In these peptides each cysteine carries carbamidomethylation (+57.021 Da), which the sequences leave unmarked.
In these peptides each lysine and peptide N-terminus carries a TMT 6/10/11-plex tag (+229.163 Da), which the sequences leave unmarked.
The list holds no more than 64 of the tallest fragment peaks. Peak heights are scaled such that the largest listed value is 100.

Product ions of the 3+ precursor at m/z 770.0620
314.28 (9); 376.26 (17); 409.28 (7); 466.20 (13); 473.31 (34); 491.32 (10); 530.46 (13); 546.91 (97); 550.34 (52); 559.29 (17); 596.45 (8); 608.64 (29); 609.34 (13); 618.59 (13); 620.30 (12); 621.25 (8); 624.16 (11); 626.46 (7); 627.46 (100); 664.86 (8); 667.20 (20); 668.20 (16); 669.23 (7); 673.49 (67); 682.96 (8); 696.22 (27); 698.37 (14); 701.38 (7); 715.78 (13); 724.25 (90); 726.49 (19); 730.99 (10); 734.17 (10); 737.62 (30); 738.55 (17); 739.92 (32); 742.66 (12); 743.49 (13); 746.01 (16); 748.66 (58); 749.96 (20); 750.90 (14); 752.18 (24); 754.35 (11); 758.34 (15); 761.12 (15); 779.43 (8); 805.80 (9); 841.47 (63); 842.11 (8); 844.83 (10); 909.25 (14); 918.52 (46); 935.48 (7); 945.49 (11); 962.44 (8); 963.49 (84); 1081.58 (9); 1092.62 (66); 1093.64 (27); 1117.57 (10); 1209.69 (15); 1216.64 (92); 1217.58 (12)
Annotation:
314.28,y4^2
376.26,y1
473.31,y2
530.46,y3
546.91,y10^2
596.45,y11^2
627.46,y4
673.49,y13^2
682.96,b12-H2O^2
698.37,y5
737.62,y15^2
841.47,b16^2
918.52,b18^2
935.48,a7
945.49,b7-H2O
963.49,b7
1092.62,y10
1093.64,y10 isotope
1117.57,b9
1216.64,b10
1217.58,b10 isotope
Peptide call: MEEESGAPGVPS(-18.01)GNGAPGPK (fair)

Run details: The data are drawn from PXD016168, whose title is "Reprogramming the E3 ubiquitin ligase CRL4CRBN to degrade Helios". Sample from Homo sapiens. The sample: run type: fraction series; strain: Jurkat; material: cells; health: T-cell acute lymphoblastic leukemia cell line; time: 4 hours; tmt channels: vehicle (DMSO) x3, ALV1 1 µM, ALV2 1 µM; fraction: 22. The protease used was trypsin. Peptides were fragmented with CID and the spectra were recorded on Orbitrap Fusion Lumos. Fragment tolerance: 0.5 m/z.